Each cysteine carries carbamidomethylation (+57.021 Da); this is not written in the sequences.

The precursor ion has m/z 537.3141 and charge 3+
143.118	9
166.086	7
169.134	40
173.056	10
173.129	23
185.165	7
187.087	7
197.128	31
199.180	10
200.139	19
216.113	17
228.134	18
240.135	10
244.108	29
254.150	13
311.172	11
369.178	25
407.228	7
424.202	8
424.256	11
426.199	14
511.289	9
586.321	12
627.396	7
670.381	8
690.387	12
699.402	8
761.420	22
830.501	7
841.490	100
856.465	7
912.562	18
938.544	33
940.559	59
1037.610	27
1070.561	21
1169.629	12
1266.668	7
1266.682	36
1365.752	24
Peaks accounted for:
ion	m/z
b8	841.490
b9	940.559
b10	1037.610
internal PVGD	369.178
b14	1365.752
a9	912.562
internal PVGDG	426.199
internal PVG	254.150
y7	670.381
b6	627.396
Best candidate: KRTGAIVDVPVGDGLL 90%
Calculated mass: 1608.9199 Da
Precursor mass error: +0.4 ppm
Intensity explained: 39%
Backbone bonds with an ion: 5 of 15
Taxon: Caenorhabditis elegans
Observed mass: 1608.920 Da
Cleavage: one end was not made by the enzyme

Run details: Source species: Caenorhabditis elegans. Sample conditions: strain: syp-4::ha(ie29); gfp::cosa-1(meIs8); genotype: HA-tagged SYP-4, GFP-tagged COSA-1; material: meiotic nuclei from germline; time: young adult (48 hours after L1); medium: peptone-enriched nematode growth medium with E. coli OP50; treatment: bait: anti-HA antibody (SYP-4::HA); extract: anti-HA immunoprecipitation, in-gel digestion. The protease here was chymotrypsin.